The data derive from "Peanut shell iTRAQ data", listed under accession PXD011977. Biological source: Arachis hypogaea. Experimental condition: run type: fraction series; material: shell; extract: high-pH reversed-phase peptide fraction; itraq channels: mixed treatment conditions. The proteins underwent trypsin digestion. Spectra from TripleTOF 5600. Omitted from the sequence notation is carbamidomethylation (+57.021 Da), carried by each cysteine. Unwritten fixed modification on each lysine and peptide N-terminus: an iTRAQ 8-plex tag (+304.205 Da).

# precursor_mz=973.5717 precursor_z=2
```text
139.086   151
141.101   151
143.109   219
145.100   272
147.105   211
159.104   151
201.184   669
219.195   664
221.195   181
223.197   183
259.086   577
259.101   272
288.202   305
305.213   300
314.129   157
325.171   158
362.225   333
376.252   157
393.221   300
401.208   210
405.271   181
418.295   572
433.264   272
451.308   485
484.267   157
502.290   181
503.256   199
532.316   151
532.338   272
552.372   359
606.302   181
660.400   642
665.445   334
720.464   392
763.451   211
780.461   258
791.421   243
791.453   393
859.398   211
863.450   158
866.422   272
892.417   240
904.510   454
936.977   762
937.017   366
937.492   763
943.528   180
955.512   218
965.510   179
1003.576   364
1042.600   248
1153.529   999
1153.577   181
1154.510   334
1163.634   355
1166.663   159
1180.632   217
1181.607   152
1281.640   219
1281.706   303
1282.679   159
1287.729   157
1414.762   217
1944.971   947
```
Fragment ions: y1 +K at 451.308, y2 +T at 552.372, y3 +I at 665.445, y4 +D at 780.461, y5 +Y at 943.528, y6 +V at 1042.600, y10 at 1414.762, b2 +GA at 433.264, b3 +V at 532.338, b5 +GA at 660.400, b6 +M at 791.453, b7 +L at 904.510, b8 +V at 1003.576, b9 +Y at 1166.663, b10 +D at 1281.706, y4-NH3 at 763.451, a2 at 405.271, tag ion at 305.213
Candidate peptides:
- GAVGAMLVYDITK - very high
Precursor error: +6.2 ppm; Share of listed intensity explained: 28%; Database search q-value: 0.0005; Residues the ladder does not order: G1-A2, G4-A5